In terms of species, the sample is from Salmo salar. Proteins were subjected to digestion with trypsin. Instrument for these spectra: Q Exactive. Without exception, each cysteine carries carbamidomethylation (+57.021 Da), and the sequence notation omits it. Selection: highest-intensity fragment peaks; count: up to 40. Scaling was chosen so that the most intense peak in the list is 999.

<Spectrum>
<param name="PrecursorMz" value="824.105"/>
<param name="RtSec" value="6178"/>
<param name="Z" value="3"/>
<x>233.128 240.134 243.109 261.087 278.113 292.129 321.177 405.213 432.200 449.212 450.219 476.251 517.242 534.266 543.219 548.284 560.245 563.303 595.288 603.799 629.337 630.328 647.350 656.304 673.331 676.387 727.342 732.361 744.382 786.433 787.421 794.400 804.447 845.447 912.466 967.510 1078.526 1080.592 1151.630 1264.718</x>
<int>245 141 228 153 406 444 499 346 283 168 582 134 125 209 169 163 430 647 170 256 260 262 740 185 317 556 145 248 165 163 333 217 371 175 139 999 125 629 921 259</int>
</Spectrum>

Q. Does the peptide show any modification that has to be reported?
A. No, nothing to report.

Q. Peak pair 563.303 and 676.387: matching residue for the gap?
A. The distance between the peaks is 113.084, which fits the residue mass of leucine or isoleucine (L/I), 113.084.

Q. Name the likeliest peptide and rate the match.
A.
1) YNQKLPYGNQLALYQILESSK - 99%

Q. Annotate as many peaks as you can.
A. 967.51 -> y8, 1151.63 -> y10, 647.35 -> b5, 563.30 -> y5, 1080.59 -> y9, 450.22 -> y4, 676.39 -> y6, 321.18 -> y3, 292.13 -> internal YQ, 560.25 -> internal PYGNQ, 278.11 -> b2, 804.45 -> y7, 405.21 -> internal LYQ, 787.42 -> y7-NH3, 673.33 -> internal PYGNQL, 630.33 -> b5-NH3, 629.34 -> b5-H2O, 1264.72 -> y11, 603.80 -> b10^2+, 243.11 -> internal NQ, 534.27 -> b4, 595.29 -> b10-NH3^2+, 786.43 -> y7-H2O, 261.09 -> b2-NH3, 476.25 -> internal ALYQ, 517.24 -> b4-NH3, 1078.53 -> b9

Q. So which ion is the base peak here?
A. The m/z 967.510 peak is y8, meaning the last 8 residues (YQILESSK), charge 1+.